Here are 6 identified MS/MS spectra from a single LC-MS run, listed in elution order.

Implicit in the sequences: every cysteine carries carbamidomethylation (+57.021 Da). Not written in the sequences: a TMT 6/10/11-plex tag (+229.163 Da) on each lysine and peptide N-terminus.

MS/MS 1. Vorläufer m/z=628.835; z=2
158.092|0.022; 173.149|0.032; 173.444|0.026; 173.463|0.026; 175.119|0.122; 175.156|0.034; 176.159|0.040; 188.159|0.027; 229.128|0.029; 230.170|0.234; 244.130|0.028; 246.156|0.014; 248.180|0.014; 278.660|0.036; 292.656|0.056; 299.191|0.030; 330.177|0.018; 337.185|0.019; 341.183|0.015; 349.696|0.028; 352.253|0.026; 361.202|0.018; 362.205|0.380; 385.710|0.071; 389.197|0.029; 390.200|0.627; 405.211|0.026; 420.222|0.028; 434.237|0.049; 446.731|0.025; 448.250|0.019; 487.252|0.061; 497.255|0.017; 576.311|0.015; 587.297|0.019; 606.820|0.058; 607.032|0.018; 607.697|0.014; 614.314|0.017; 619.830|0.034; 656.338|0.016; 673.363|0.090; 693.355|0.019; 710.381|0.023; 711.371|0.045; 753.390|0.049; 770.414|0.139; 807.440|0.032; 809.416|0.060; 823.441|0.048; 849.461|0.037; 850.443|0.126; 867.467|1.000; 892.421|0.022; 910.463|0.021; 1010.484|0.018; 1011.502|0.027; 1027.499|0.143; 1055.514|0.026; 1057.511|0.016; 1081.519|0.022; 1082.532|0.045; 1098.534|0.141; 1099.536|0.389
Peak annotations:
175.119,y1 +R
246.156,y2 +A
448.250,y4 +TT
576.311,y5 +Q
673.363,y6 +P
337.185,y6^2
770.414,y7 +P
385.710,y7^2
867.467,y8 +P
434.237,y8^2
390.200,b1 +C
487.252,b2 +P
809.416,b5 +PPQ
910.463,b6 +T
1011.502,b7 +T
158.092,y1-17
229.128,y2-17
330.177,y3-17
656.338,y6-17
753.390,y7-17
849.461,y8-18
850.443,y8-17
362.205,a1
619.830,parent-18^2
420.222,int(PPPQ)
230.170,tag ion
Assignment: CPPPQTTAR
Reliability: 99%

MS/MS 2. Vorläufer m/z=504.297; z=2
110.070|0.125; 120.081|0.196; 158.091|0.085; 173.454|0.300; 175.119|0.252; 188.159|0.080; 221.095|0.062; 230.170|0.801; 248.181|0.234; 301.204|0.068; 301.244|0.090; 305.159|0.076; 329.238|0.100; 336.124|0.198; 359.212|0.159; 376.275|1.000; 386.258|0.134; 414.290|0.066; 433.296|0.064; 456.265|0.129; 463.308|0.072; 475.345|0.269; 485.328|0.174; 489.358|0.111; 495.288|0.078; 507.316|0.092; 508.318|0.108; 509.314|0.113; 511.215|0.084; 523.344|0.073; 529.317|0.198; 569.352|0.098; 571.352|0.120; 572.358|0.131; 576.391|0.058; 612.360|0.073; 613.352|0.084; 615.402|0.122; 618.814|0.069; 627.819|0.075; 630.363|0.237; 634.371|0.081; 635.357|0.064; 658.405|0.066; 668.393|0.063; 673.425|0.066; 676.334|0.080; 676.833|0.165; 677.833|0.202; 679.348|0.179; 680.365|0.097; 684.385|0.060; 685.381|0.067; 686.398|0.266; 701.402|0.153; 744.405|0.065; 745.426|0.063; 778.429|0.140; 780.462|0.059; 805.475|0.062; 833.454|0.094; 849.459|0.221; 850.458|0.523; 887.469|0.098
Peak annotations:
175.119,y1 +R
679.348,y6
329.238,b1 +V
386.258,b2 +G
485.328,b3 +V
572.358,b4 +S
686.398,b5 +N
158.091,y1-17
305.159,y2-17
668.393,b5-18
301.244,a1
658.405,a5
495.288,parent-18^2
120.081,imm(F)
230.170,tag ion
Assignment: VGVSNFR
Reliability: 98%

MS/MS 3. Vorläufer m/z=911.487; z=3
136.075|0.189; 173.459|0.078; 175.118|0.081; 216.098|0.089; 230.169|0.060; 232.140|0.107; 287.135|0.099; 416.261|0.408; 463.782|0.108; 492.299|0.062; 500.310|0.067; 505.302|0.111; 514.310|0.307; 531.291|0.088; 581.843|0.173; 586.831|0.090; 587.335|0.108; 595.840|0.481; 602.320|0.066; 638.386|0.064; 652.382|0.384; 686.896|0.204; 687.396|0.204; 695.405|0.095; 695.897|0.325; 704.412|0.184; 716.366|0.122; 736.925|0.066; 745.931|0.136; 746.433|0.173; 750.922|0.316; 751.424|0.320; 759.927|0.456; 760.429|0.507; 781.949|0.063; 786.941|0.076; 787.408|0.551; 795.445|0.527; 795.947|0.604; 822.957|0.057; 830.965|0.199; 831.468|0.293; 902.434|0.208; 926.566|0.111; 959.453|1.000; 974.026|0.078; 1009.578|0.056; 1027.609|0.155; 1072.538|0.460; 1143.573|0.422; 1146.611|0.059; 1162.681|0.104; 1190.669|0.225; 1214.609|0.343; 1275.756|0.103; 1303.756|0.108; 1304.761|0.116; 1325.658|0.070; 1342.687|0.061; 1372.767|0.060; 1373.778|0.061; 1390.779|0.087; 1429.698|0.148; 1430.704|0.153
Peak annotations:
175.118,y1 +R
232.140,y2 +G
416.261,y4 +AI
531.291,y5 +D
602.320,y6 +A
716.366,y7 +N
787.408,y8 +A
902.434,y9 +D
959.453,y10 +G
1072.538,y11 +L
1143.573,y12 +A
1214.609,y13 +A
1429.698,y15 +SQ
926.566,b6
463.782,b6^2
1027.609,b7 +T
514.310,b7^2
1190.669,b8 +Y
595.840,b8^2
1303.756,b9 +L
652.382,b9^2
1390.779,b10 +S
695.897,b10^2
759.927,b11^2 +Q
795.445,b12^2 +A
830.965,b13^2 +A
1325.658,y14-17
505.302,b7-18^2
586.831,b8-18^2
1372.767,b10-18
686.896,b10-18^2
750.922,b11-18^2
786.941,b12-17^2
1162.681,a8
1275.756,a9
216.098,int(SQ)
287.135,int(SQA)
136.075,imm(Y)
230.169,tag ion
587.335,b8-18^2 iso1
687.396,b10-18^2 iso1
751.424,b11-18^2 iso1
760.429,b11^2 iso1
795.947,b12^2 iso1
831.468,b13^2 iso1
1304.761,b9 iso1
1373.778,b10-18 iso1
1430.704,y15 iso1
Assignment: RVQLAETYLSQAALGDANADAIGR
Reliability: 99%

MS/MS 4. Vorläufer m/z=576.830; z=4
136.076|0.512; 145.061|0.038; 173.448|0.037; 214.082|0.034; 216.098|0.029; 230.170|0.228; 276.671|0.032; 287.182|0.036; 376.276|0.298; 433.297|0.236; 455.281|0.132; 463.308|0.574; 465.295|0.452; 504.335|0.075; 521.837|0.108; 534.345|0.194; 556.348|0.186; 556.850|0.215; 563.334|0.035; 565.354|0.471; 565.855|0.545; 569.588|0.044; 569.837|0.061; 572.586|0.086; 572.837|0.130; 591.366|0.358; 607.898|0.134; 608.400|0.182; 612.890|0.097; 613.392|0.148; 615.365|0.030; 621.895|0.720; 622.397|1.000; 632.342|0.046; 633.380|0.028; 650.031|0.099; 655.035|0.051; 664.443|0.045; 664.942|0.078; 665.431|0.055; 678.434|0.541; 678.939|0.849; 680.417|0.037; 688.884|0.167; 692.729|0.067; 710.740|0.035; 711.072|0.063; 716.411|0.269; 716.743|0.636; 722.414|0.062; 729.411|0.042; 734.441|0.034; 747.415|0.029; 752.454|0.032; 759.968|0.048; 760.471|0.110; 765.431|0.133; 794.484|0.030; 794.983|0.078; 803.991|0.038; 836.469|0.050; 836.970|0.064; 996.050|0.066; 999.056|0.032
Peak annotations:
376.276,y1 +K
433.297,y2 +G
504.335,y3 +A
633.380,y4 +E
455.281,b3 +GPA
665.431,b5 +PL
752.454,b6 +S
722.414,b13^2
836.469,b15^2 +ID
615.365,y4-18
734.441,b6-18
230.170,tag ion
836.970,b15^2 iso1
Assignment: GPAPLSLALAHADIDEAGK
Reliability: 90%

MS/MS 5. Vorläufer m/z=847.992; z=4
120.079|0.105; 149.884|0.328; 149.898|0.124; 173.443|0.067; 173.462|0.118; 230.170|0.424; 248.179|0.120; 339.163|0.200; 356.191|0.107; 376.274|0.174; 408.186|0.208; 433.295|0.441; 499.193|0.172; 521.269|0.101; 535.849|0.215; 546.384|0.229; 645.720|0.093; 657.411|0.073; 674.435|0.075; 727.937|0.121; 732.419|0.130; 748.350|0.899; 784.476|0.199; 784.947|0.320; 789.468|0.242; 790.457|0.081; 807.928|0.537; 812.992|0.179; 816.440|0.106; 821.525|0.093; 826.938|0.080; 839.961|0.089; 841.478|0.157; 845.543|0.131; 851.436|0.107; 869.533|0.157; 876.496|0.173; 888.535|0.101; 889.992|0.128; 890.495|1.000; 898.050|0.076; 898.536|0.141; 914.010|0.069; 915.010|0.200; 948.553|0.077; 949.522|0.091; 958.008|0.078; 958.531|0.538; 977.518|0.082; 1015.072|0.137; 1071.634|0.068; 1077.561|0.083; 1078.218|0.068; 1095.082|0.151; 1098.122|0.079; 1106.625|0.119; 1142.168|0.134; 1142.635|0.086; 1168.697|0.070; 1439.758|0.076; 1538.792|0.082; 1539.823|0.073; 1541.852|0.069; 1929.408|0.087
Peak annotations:
376.274,y1 +K
433.295,y2 +G
546.384,y3 +I
674.435,y4 +Q
789.468,y5 +D
888.535,y6 +V
1106.625,y8 +FA
535.849,b6^2
727.937,b10^2
784.476,b11^2 +L
812.992,b12^2 +G
869.533,b13^2 +L
898.050,b14^2 +G
948.553,b15^2 +T
1142.168,b20^2
657.411,y4-17
1098.122,b19-17^2
120.079,imm(F)
230.170,tag ion
Assignment: AVEAIKPGMVLGLGTGSTAAFAVDQIGK
Reliability: 90%

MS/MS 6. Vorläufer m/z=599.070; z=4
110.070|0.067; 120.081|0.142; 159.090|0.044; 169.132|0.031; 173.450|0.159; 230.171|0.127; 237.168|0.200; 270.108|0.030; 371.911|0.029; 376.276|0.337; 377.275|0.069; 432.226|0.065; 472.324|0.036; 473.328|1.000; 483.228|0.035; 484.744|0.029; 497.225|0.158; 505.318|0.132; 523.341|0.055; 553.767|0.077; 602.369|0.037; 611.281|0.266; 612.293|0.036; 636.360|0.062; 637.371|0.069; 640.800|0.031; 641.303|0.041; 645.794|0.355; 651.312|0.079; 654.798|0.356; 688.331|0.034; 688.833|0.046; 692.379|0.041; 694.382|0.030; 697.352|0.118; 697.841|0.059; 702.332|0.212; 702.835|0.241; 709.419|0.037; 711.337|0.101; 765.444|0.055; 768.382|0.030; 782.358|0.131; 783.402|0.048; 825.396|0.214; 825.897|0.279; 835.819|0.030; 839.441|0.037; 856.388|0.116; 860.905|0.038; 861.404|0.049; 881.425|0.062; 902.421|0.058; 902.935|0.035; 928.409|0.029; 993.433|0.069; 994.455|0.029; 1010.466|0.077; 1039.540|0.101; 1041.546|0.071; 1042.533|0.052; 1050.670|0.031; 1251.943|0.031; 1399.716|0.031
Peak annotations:
376.276,y1 +K
473.328,y2 +P
237.168,y2^2
856.388,b5
993.433,b6 +H
497.225,b6^2
553.767,b7^2 +I
611.281,b8^2 +D
654.798,b9^2 +S
711.337,b10^2 +L
825.396,b12^2 +ID
860.905,b13^2 +A
645.794,b9-18^2
702.332,b10-18^2
902.421,b14-18^2
110.070,imm(H)
120.081,imm(F)
230.171,tag ion
702.835,b10-18^2 iso1
825.897,b12^2 iso1
861.404,b13^2 iso1
Assignment: FCGFDHIDSLIDATVPK
Reliability: 99%
Further peaks fit a co-eluting peptide: YEEMVEFMEK, charge 3, m/z 598.30; its peaks: y2 505.318, y3 636.360, b4 782.358, b5 881.425, b6 1010.466

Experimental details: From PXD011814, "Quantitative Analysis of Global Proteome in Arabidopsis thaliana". The sample material stems from Arabidopsis thaliana. Quantitative proteomics of Arabidopsis thaliana seedlings comparing the gr1 mutant with wild type. Samples were TMT 6-plex labelled, pooled and fractionated by high pH reverse-phase HPLC, so each run is one fraction of the mixed sample. Sample conditions: material: seedling. The proteins had been digested by trypsin. Spectra were recorded on Q Exactive using HCD fragmentation.